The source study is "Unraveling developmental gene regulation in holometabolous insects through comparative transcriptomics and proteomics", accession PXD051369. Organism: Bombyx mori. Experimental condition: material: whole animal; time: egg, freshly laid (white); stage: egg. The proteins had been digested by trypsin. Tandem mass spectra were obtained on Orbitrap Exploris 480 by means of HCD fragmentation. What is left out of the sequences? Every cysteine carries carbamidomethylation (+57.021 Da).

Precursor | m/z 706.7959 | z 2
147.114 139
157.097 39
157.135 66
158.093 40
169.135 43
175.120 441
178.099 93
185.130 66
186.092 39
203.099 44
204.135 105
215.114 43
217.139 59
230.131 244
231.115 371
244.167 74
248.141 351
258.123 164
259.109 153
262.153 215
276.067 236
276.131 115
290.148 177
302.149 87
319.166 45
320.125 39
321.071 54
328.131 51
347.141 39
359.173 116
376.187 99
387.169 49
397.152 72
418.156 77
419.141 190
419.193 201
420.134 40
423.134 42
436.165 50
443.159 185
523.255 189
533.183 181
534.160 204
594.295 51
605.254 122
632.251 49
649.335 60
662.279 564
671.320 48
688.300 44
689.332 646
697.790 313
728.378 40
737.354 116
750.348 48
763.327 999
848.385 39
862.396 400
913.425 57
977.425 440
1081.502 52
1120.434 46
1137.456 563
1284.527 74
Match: QFCDVTGADEDR
Confidence in the match: very strong
Modified residues: only the fixed ones; Formula: C56H85N17O24S; Calculated monoisotopic mass: 1411.5674 Da; Precursor mass error: +7.0 ppm; Matched intensity: 58%; Backbone bonds with an ion: 10 of 11; Stretches of unproven order: A8-D9
Explained peaks:
| m/z | ion |
|---|---|
| 158.093 | y(1)-NH3 |
| 175.120 | y(1) |
| 248.141 | a(2) |
| 258.123 | b(2)-H2O |
| 259.109 | b(2)-NH3 |
| 276.067 | internal CD |
| 290.148 | y(2) |
| 418.156 | b(3)-H2O |
| 419.141 | b(3)-NH3 |
| 419.193 | y(3) |
| 423.134 | internal FCD |
| 436.165 | b(3) |
| 533.183 | b(4)-H2O |
| 605.254 | y(5) |
| 632.251 | b(5)-H2O |
| 662.279 | y(6) |
| 697.790 | parent-H2O^2+ |
| 763.327 | y(7) |
| 862.396 | y(8) |
| 977.425 | y(9) |
| 1120.434 | y(10)-NH3 |
| 1137.456 | y(10) |
| 1284.527 | y(11) |